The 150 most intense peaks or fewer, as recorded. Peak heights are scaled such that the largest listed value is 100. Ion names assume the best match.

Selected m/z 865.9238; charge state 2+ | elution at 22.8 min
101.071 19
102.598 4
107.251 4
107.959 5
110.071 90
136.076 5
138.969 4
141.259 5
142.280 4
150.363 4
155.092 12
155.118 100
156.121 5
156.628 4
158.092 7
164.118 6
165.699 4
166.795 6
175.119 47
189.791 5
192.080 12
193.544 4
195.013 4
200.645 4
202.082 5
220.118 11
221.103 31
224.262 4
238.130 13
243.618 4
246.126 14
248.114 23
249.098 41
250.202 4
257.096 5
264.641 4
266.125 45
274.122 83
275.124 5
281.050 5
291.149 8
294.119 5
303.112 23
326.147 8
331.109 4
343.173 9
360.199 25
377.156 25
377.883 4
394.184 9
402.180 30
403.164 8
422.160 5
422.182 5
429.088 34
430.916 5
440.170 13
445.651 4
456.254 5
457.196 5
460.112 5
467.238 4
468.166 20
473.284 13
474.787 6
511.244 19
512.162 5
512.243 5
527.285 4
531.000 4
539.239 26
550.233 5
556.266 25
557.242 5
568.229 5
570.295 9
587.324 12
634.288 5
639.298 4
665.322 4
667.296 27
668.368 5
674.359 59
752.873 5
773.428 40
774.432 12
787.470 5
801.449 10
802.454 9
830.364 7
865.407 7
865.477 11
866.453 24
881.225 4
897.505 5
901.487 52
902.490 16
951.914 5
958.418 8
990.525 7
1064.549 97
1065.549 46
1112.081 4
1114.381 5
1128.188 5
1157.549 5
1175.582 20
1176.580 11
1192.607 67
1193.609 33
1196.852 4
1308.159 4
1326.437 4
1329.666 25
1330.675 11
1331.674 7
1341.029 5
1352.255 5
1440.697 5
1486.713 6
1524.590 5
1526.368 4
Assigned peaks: y1 +R (175.119), y3 +GQ (360.199), y4 +L (473.284), y5 +N (587.324), y6 +S (674.359), y7 +V (773.428), y8 +Q (901.487), y9 +Y (1064.549), y10 +Q (1192.607), y11 +H (1329.666), b2 +[Carbamyl]-VM (274.122), b3 +Q (402.180), b4 +H (539.239), b5 +Q (667.296), b6 +Y (830.364), b7 +Q (958.418), y1-NH3 (158.092), y3-NH3 (343.173), y4-NH3 (456.254), y5-NH3 (570.295), y10-NH3 (1175.582), y12-NH3 (1440.697), a2 (246.126), a4 (511.244), internal SN (202.082), internal QH-CO (238.130), internal QH (266.125), internal QHQ (394.184), immonium Q (101.071), immonium H (110.071), immonium Y (136.076), b2 13C (275.124), a4 13C (512.243), y7 13C (774.432), y8 13C (902.490), y9 13C (1065.549), y10-NH3 13C (1176.580), y10 13C (1193.609), y11 13C (1330.675), y11 13C2 (1331.674)
Call: [Carbamyl]-VMQHQYQVSNLGQR (99%)
PTMs: carbamylation on the N-terminus | Theoretical neutral mass: 1729.8318 Da | Error: +0.7 ppm | Matched intensity: 59% | Protein match: Integrin alpha-M (ITGAM, P11215) | Protein positions: 950-963 | Order not fixed by the main ion series: V1-M2, G12-Q13

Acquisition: This one is from Homo sapiens. The sample: clinical group: histologically normal; time: adult; material: monocytes; extract: SDS-PAGE gel protein fractionation; method: gel fractionation, LTQ Orbitrap Velos; fraction: 27. Digestion: trypsin. Fragmentation technique: HCD.